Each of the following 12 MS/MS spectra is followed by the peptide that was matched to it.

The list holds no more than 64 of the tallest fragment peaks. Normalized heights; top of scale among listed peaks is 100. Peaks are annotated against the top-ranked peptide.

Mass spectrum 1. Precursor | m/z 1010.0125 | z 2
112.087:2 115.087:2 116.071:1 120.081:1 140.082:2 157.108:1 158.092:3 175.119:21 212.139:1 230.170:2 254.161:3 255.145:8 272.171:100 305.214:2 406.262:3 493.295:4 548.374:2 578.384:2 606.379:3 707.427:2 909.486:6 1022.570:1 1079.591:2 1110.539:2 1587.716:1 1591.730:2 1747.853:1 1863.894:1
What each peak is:
m/z 272.171: y2
m/z 175.119: y1
m/z 255.145: y2-NH3
m/z 909.486: b6
m/z 493.295: b2
m/z 254.161: y2-H2O
m/z 406.262: b1
m/z 158.092: y1-NH3
m/z 606.379: b3
m/z 1079.591: b8
m/z 305.214: intact tag
m/z 707.427: b4
m/z 1110.539: y9
m/z 112.087: imm. R-NH3
m/z 578.384: a3
m/z 1022.570: b7
m/z 120.081: imm. F
m/z 1747.853: b13
m/z 157.108: y1-H2O
Interpretation: (+304.21)-TSITSDIGMQFFDPR, probability 99%
Precursor neutral mass: 2018.010 Da

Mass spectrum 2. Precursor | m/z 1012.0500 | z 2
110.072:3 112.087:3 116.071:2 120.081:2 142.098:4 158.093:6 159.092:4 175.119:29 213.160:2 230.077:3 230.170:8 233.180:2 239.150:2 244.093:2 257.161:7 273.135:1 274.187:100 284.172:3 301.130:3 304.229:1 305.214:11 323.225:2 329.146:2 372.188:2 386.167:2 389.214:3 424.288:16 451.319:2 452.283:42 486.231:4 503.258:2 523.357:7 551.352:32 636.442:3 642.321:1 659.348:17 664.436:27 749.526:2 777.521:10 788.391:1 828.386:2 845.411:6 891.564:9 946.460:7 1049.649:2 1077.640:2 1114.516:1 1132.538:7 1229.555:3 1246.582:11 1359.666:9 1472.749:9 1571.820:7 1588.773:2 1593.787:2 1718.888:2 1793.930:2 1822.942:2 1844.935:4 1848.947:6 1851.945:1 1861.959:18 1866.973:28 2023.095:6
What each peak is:
m/z 274.187: y2
m/z 452.283: b1
m/z 551.352: b2
m/z 175.119: y1
m/z 664.436: b3
m/z 659.348: y6
m/z 424.288: a1
m/z 1246.582: y11
m/z 305.214: intact tag
m/z 777.521: b4
m/z 1359.666: y12
m/z 1472.749: y13
m/z 891.564: b5
m/z 946.460: y9
m/z 257.161: y2-NH3
m/z 523.357: a2
m/z 1132.538: y10
m/z 1571.820: y14
m/z 158.093: y1-NH3
m/z 845.411: y8
m/z 2023.095: precursor
m/z 159.092: imm. W
m/z 486.231: y4-NH3
m/z 1229.555: y11-NH3
m/z 636.442: a3
m/z 389.214: y3
m/z 230.077: int(ND)
m/z 301.130: int(NW)
m/z 112.087: imm. R-NH3
m/z 329.146: int(VND)
m/z 372.188: y3-NH3
m/z 386.167: int(GVND)
m/z 1077.640: b6
m/z 120.081: imm. F
m/z 1049.649: a6
m/z 749.526: a4
m/z 828.386: y8-NH3
m/z 213.160: int(VL)
m/z 244.093: int(GEG)
m/z 503.258: y4
m/z 273.135: int(NW-CO)
m/z 642.321: y6-NH3
m/z 788.391: y7
Interpretation: (+304.21)-FVLINWTGEGVNDVR, probability 99%
Precursor neutral mass: 2022.085 Da

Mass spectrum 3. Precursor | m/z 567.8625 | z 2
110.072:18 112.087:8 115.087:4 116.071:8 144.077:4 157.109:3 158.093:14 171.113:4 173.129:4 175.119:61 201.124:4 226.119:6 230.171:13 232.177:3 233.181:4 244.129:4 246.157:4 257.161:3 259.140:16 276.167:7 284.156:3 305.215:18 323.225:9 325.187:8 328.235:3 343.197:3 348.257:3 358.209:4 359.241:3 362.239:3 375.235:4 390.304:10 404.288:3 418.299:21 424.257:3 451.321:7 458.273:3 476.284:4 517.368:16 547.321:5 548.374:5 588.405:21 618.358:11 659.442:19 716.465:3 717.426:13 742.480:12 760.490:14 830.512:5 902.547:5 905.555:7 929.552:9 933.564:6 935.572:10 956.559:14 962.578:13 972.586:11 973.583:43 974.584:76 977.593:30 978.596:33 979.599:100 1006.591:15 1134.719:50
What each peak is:
m/z 175.119: y1
m/z 1134.719: precursor
m/z 588.405: b3
m/z 418.299: b1
m/z 659.442: b4
m/z 305.215: intact tag
m/z 259.140: y2-NH3
m/z 517.368: b2
m/z 760.490: b5
m/z 158.093: y1-NH3
m/z 717.426: y7
m/z 742.480: b5-H2O
m/z 618.358: y6
m/z 390.304: a1
m/z 112.087: imm. R-NH3
m/z 276.167: y2
m/z 226.119: int(AAT-H2O)
m/z 547.321: y5
m/z 244.129: int(AAT)
m/z 375.235: y3
m/z 476.284: y4
m/z 358.209: y3-NH3
m/z 343.197: int(VAAT)
m/z 458.273: y4-H2O
m/z 157.109: y1-H2O
Interpretation: (+304.21)-LVAATVTR, probability 99%
Precursor neutral mass: 1133.710 Da

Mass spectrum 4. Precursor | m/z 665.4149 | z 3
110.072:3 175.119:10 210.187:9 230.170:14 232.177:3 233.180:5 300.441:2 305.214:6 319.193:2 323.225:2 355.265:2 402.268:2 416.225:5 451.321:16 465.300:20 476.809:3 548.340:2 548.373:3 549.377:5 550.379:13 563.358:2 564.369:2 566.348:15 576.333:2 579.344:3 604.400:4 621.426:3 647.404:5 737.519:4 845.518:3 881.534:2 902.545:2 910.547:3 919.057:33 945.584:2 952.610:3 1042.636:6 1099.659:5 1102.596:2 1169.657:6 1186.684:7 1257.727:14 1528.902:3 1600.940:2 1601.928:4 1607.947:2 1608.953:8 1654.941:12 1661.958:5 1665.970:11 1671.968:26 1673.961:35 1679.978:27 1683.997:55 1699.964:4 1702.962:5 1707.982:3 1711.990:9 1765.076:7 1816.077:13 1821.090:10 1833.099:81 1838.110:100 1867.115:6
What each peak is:
m/z 1257.727: y10
m/z 175.119: y1
m/z 1186.684: y9
m/z 1042.636: y7
m/z 305.214: intact tag
m/z 1169.657: y9-NH3
m/z 416.225: y4
m/z 1099.659: y8
m/z 737.519: b1
m/z 476.809: b4 2+
m/z 952.610: b4
m/z 945.584: y6
Interpretation: (+304.21)-K(+304.21)ASGPPK(+304.21)GPSR, probability 90%
Precursor neutral mass: 1993.223 Da

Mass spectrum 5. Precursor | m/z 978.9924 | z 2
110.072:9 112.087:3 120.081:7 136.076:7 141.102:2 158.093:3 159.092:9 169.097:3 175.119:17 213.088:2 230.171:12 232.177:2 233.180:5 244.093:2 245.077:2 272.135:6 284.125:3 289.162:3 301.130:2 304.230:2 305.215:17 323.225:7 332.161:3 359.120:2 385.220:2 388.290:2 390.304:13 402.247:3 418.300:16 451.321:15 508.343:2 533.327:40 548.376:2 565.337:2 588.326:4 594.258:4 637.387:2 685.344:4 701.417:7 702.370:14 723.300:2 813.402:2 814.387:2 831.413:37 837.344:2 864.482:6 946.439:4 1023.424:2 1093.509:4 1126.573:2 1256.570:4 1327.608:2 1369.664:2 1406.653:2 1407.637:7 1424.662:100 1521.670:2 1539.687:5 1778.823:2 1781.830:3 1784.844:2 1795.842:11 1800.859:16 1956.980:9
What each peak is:
m/z 1424.662: y11
m/z 533.327: b2
m/z 831.413: y6
m/z 305.215: intact tag
m/z 175.119: y1
m/z 418.300: b1
m/z 702.370: y5
m/z 390.304: a1
m/z 1956.980: precursor
m/z 159.092: imm. W
m/z 1407.637: y11-NH3
m/z 120.081: imm. F
m/z 136.076: imm. Y
m/z 701.417: b4
m/z 272.135: y2-NH3
m/z 864.482: b5
m/z 1539.687: y12
m/z 1093.509: y8
m/z 685.344: y5-NH3
m/z 594.258: int(PAYFD)
m/z 946.439: y7
m/z 588.326: y4
m/z 1256.570: y9
m/z 402.247: y3
m/z 332.161: int(PAY)
m/z 158.093: y1-NH3
m/z 169.097: int(PA)
m/z 289.162: y2
m/z 284.125: int(DPA)
m/z 112.087: imm. R-NH3
m/z 814.387: y6-NH3
m/z 244.093: int(EN)
m/z 1126.573: b7
m/z 1327.608: y10
m/z 813.402: y6-H2O
m/z 1406.653: y11-H2O
m/z 723.300: int(PAYFDE)
m/z 1521.670: y12-H2O
m/z 1369.664: b9
m/z 213.088: int(DP)
m/z 359.120: int(DEN)
m/z 301.130: int(NW)
m/z 141.102: int(PA-CO)
m/z 385.220: y3-NH3
m/z 245.077: int(DE)
Interpretation: (+304.21)-IDPAYFDENWLNR, probability 99%
Precursor neutral mass: 1955.970 Da

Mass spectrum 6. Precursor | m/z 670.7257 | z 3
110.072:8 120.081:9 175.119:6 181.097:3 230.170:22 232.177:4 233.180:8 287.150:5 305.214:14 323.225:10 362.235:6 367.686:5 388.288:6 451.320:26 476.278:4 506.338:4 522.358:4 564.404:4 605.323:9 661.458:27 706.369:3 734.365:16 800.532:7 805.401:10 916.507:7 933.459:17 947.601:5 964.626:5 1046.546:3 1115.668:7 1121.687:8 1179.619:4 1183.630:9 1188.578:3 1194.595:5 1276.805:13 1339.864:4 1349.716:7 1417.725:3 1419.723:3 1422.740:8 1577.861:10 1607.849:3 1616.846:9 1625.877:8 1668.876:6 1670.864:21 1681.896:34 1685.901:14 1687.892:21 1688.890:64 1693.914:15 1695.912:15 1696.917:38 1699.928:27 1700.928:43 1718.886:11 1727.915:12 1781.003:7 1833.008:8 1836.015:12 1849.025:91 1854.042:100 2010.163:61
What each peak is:
m/z 2010.163: precursor
m/z 661.458: y3
m/z 451.320: y1
m/z 933.459: b6
m/z 734.365: b4
m/z 305.214: intact tag
m/z 1276.805: y8
m/z 805.401: b5
m/z 120.081: imm. F
m/z 605.323: b3
m/z 800.532: y4-NH3
m/z 1349.716: b9
m/z 362.235: b1
m/z 964.626: y5
m/z 947.601: y5-NH3
m/z 476.278: b2
m/z 564.404: y2
m/z 1046.546: b7
m/z 706.369: a4
Interpretation: (+304.21)-GNEEAQIFRPLK(+304.21), probability 99%
Precursor neutral mass: 2009.155 Da

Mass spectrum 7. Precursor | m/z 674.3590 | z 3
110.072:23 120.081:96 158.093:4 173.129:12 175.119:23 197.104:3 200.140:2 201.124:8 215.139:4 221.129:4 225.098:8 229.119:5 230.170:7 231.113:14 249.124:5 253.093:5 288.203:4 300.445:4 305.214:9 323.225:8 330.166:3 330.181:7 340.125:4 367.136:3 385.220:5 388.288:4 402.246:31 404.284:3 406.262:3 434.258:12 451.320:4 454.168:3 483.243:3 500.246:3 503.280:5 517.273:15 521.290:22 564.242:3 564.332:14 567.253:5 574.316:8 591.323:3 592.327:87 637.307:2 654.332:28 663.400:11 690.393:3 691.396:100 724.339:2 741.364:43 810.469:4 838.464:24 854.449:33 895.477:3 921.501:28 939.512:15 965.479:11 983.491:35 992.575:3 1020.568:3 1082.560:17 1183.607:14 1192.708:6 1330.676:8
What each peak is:
m/z 691.396: b4
m/z 120.081: imm. F
m/z 592.327: b3
m/z 741.364: y6
m/z 983.491: y8
m/z 854.449: y7
m/z 402.246: y3
m/z 921.501: b6-H2O
m/z 654.332: y5
m/z 838.464: b5
m/z 175.119: y1
m/z 110.072: imm. H
m/z 521.290: b2
m/z 1082.560: y9
m/z 517.273: y4
m/z 939.512: b6
m/z 231.113: int(FT-H2O)
m/z 564.332: a3
m/z 1183.607: y10
m/z 434.258: b1
m/z 173.129: int(TV-CO)
m/z 965.479: y8-H2O
m/z 663.400: a4
m/z 305.214: intact tag
m/z 1330.676: y11
m/z 225.098: int(SH)
m/z 201.124: int(TV)
m/z 574.316: b3-H2O
m/z 229.119: int(VE)
m/z 503.280: b2-H2O
m/z 249.124: int(FT)
m/z 385.220: y3-NH3
m/z 253.093: int(HD)
m/z 288.203: y2
m/z 340.125: int(SHD)
m/z 810.469: a5
m/z 158.093: y1-NH3
m/z 221.129: int(FT-CO)
m/z 197.104: int(SH-CO)
m/z 500.246: y4-NH3
m/z 1020.568: b7-H2O
m/z 454.168: int(SHDN)
m/z 483.243: y8-H2O 2+
m/z 330.166: int(TVE)
m/z 406.262: a1
m/z 367.136: int(HDN)
m/z 724.339: y6-NH3
m/z 637.307: y5-NH3
Interpretation: (+304.21)-ESAVFTVELSHDNIR, probability 99%
Precursor neutral mass: 2020.055 Da

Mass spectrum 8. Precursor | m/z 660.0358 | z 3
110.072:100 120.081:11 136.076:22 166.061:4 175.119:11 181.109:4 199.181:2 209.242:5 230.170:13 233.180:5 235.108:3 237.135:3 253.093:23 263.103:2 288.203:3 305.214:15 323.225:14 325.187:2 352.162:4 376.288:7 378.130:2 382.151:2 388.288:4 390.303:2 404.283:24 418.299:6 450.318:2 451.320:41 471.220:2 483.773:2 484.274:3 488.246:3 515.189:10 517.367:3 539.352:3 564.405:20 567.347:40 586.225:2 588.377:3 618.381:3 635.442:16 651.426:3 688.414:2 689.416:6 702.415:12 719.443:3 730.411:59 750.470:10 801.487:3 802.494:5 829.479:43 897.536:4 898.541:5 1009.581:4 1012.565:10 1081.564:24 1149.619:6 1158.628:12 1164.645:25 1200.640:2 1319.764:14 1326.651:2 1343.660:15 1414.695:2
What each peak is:
m/z 110.072: imm. H
m/z 730.411: b3
m/z 829.479: b4
m/z 451.320: y1
m/z 567.347: b2
m/z 404.283: b1
m/z 1081.564: b6
m/z 253.093: int(HD)
m/z 136.076: imm. Y
m/z 564.405: y2
m/z 635.442: y3
m/z 1343.660: b8
m/z 305.214: intact tag
m/z 702.415: a3
m/z 120.081: imm. F
m/z 750.470: y4
m/z 515.189: int(HDFD)
m/z 1012.565: y6
m/z 376.288: a1
m/z 1149.619: y7
m/z 897.536: y5
m/z 352.162: int(VHD)
m/z 801.487: a4
m/z 484.274: b5 2+ isotope
m/z 237.135: int(VH)
m/z 539.352: a2
m/z 235.108: int(DF-CO)
m/z 263.103: int(DF)
m/z 1414.695: b9
m/z 483.773: b5 2+
m/z 378.130: int(DFD)
Interpretation: (+304.21)-VYYVHDFDALK(+304.21), probability 99%
Precursor neutral mass: 1977.086 Da

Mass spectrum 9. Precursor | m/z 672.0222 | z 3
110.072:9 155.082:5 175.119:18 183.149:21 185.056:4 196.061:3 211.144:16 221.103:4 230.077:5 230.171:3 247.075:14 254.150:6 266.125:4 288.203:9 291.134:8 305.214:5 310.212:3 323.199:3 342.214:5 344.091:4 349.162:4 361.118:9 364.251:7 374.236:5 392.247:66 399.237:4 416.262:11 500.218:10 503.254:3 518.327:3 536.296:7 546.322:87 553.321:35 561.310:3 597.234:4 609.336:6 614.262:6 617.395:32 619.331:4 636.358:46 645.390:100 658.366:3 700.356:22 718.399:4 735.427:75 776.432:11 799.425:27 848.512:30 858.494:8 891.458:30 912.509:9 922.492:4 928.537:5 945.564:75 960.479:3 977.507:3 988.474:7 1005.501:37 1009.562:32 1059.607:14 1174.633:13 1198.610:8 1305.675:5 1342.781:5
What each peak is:
m/z 645.390: b4
m/z 546.322: b3
m/z 945.564: y8-CH4SO
m/z 735.427: y6-CH4SO
m/z 392.247: b1
m/z 636.358: y5-CH4SO
m/z 1005.501: b7
m/z 553.321: y4
m/z 617.395: a4
m/z 1009.562: y8
m/z 848.512: y7-CH4SO
m/z 891.458: b6
m/z 799.425: y6
m/z 700.356: y5
m/z 183.149: int(PL-CO)
m/z 175.119: y1
m/z 211.144: int(PL)
m/z 247.075: int(MD)
m/z 1059.607: y9-CH4SO
m/z 1174.633: y10-CH4SO
m/z 776.432: b5
m/z 416.262: y3
m/z 500.218: int(PGVMD)
m/z 288.203: y2
m/z 912.509: y7
m/z 110.072: imm. H
m/z 361.118: int(MDN)
m/z 1198.610: b9-NH3
m/z 988.474: b7-NH3
m/z 364.251: a1
m/z 536.296: y4-NH3
m/z 614.262: int(PGVMDN)
m/z 254.150: int(PGV)
m/z 230.077: int(DN)
m/z 305.214: intact tag
m/z 155.082: int(PG)
m/z 1305.675: y11-CH4SO
m/z 266.125: int(HQ)
m/z 399.237: y3-NH3
m/z 518.327: a3
m/z 977.507: a7
m/z 310.212: int(PLV)
Interpretation: (+304.21)-SPGVMDNPLVM(+15.99)HQLR, probability 99%
Precursor neutral mass: 2013.045 Da

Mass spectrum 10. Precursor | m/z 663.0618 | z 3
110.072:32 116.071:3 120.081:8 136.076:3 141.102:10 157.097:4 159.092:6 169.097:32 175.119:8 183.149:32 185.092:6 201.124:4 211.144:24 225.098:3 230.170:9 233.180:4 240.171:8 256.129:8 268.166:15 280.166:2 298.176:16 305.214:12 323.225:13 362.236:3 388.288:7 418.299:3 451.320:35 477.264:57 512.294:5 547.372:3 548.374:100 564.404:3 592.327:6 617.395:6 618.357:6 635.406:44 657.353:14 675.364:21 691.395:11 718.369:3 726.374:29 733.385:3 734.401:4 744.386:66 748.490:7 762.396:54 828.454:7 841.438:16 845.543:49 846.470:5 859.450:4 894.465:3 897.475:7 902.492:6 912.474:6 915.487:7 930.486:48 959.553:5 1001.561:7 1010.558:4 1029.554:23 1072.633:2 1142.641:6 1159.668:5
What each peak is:
m/z 548.374: y2
m/z 744.386: b5-H2O
m/z 477.264: b2
m/z 762.396: b5
m/z 845.543: y5
m/z 930.486: b7
m/z 635.406: y3
m/z 451.320: y1
m/z 183.149: int(IP-CO)
m/z 169.097: int(PA)
m/z 211.144: int(IP)
m/z 1029.554: b8
m/z 675.364: b4
m/z 298.176: int(PLS)
m/z 841.438: b6-H2O
m/z 268.166: int(PAV)
m/z 657.353: b4-H2O
m/z 305.214: intact tag
m/z 141.102: int(PA-CO)
m/z 256.129: int(SPA)
m/z 748.490: y4
m/z 1001.561: a8
m/z 617.395: y3-H2O
m/z 902.492: a7
m/z 912.474: b7-H2O
m/z 1142.641: b9
m/z 185.092: int(SP)
m/z 859.450: b6
m/z 734.401: a5
m/z 201.124: int(LS)
m/z 157.097: int(SP-CO)
m/z 362.236: b1
m/z 280.166: int(PLS-H2O)
Interpretation: (+304.21)-GDPTSPAVIPLSPK(+304.21), probability 99%
Precursor neutral mass: 1986.164 Da

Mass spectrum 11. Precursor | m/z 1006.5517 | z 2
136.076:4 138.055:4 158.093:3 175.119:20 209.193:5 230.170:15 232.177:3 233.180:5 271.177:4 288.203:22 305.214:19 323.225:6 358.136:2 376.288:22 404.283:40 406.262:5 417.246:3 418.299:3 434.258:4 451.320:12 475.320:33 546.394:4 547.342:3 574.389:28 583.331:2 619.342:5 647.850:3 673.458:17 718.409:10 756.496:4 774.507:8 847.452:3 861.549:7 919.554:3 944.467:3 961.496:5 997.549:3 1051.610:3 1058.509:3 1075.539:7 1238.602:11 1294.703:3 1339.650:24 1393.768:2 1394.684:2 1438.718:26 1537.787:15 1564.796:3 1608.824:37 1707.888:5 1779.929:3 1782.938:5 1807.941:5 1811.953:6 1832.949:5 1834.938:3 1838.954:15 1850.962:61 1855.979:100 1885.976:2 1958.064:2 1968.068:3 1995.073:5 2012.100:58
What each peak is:
m/z 2012.100: precursor
m/z 404.283: b1
m/z 1608.824: y14
m/z 475.320: b2
m/z 574.389: b3
m/z 1438.718: y12
m/z 1339.650: y11
m/z 288.203: y2
m/z 376.288: a1
m/z 175.119: y1
m/z 305.214: intact tag
m/z 673.458: b4
m/z 1537.787: y13
m/z 1238.602: y10
m/z 718.409: y6
m/z 774.507: b5
m/z 1075.539: y9
m/z 961.496: y8
m/z 1707.888: b13-NH3
m/z 619.342: y5
m/z 546.394: a3
m/z 756.496: b5-H2O
m/z 136.076: imm. Y
m/z 271.177: y2-NH3
m/z 1058.509: y9-NH3
m/z 997.549: precursor-H2O 2+
m/z 944.467: y8-NH3
m/z 1294.703: b9
m/z 1051.610: b7
m/z 919.554: b6-H2O
m/z 847.452: y7
m/z 158.093: y1-NH3
m/z 417.246: y3
m/z 358.136: int(NNE)
m/z 1393.768: b10
Interpretation: (+304.21)-VAVVTYNNEVTTEIR, probability 99%
Precursor neutral mass: 2011.089 Da

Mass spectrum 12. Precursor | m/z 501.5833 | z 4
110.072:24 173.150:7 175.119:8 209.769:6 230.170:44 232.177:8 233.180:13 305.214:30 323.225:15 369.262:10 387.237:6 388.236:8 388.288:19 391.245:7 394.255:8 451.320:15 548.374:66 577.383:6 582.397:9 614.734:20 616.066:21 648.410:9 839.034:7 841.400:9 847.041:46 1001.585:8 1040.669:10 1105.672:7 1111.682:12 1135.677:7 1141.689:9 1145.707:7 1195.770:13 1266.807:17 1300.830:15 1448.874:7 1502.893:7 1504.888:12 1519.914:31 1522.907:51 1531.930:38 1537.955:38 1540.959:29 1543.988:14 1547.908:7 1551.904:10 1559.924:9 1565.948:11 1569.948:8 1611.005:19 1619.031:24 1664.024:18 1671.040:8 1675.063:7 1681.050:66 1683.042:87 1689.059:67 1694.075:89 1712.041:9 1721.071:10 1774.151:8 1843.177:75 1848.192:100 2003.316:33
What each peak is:
m/z 548.374: y2
m/z 2003.316: precursor
m/z 305.214: intact tag
m/z 1266.807: y7
m/z 451.320: y1
m/z 1195.770: y6
m/z 369.262: b1 2+
Interpretation: (+304.21)-K(+304.21)AGGTK(+304.21)PK(+304.21), probability 90%
Precursor neutral mass: 2002.304 Da

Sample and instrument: Biological source: Homo sapiens. Enzyme: trypsin. Instrument used: Q Exactive HF-X. Peaks come from MaxQuant's processed lists, in which most multiply charged fragments are given as 1+.